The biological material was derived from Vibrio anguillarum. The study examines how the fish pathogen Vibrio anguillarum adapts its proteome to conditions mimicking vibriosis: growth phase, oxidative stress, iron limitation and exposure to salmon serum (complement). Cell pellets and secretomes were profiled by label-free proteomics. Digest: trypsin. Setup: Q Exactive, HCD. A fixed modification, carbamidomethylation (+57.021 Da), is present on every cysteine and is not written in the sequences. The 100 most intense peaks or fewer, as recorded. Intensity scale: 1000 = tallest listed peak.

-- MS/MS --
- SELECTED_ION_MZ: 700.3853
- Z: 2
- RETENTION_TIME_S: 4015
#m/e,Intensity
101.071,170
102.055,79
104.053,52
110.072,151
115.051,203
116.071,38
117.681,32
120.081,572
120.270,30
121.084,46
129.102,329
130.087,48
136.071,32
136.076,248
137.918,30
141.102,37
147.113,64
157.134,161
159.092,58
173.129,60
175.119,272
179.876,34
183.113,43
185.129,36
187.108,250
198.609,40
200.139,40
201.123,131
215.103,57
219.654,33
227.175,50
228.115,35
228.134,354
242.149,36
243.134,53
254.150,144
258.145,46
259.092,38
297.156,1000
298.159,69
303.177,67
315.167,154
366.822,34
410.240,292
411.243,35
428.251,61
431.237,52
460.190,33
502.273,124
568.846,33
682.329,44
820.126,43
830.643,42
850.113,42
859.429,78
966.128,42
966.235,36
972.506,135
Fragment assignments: 175.119 y1 +R | 303.177 y2 +Q | 431.237 y3 +Q | 502.273 y4 +A | 859.429 y7 +EEV | 972.506 y8 +L | 115.051 b1 +[Carbamyl]-A | 228.134 b2 +L | 315.167 b3 +S | 428.251 b4 +I | 297.156 b3-H2O | 410.240 b4-H2O | 200.139 a2 | 173.129 LS-CO internal | 183.113 LS-H2O internal | 201.123 LS internal | 227.175 IL internal | 243.134 LE internal | 259.092 EE internal | 101.071 Imm-Q | 102.055 Imm-E | 298.159 b3-H2O M+1 | 411.243 b4-H2O M+1
Hits:
* [Carbamyl]-ALSILEEVAQQR | 85%
* another sequence or form | 15%
Modified residues: carbamylation on the N-terminus
Elemental formula: C59H102N18O21
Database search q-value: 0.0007
Source protein: Acetolactate synthase AlsS (alsS, A0ABR9Z5L6)
Protein positions: 342-353
Measured neutral mass: 1398.756 Da
Residues whose order the peaks leave open: E6-V8